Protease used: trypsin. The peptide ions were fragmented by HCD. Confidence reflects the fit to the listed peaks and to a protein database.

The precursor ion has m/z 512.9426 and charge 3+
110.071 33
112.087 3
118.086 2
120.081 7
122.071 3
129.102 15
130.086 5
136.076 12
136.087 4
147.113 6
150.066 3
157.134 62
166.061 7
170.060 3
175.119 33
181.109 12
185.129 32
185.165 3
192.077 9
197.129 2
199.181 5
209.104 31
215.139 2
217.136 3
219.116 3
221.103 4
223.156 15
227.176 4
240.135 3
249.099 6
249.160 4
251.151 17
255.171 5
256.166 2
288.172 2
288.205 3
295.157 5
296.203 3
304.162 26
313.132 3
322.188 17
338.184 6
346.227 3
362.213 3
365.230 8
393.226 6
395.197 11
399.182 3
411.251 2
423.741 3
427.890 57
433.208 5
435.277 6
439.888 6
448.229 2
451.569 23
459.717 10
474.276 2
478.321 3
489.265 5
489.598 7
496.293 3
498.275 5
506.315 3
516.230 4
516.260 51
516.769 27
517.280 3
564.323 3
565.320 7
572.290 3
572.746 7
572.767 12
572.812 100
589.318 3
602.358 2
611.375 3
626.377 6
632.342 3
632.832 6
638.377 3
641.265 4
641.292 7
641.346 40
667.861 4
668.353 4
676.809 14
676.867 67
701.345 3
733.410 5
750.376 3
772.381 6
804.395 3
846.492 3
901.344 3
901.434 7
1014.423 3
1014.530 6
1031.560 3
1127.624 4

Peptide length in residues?
It has 13 residues.

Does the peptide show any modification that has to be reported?
Yes, the peptide carries deamidation on Q11.

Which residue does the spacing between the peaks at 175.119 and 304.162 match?
Difference 129.043, in line with glutamate (E) (residue mass 129.043).

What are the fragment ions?
y1 +R 175.119
y2 +E 304.162
y3 +Q[+0.9840] 433.208
y4²⁺ +R 295.157
y6²⁺ +AE 395.197
y7²⁺ +E 459.717
y8²⁺ +L 516.260
y10³⁺ +HL 427.890
y11³⁺ +A 451.569
y12³⁺ +L 489.265
b2 +AL 185.129
b3 +A 256.166
b4 +H 393.226
b5 +L 506.315
a2 157.134
a4 365.230
internal LAH 322.188
H immonium 110.071
R-NH3 immonium 112.087
y12³⁺ isotope 489.598

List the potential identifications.
* ALAHLLEAERQ[+0.9840]ER, probability 0.99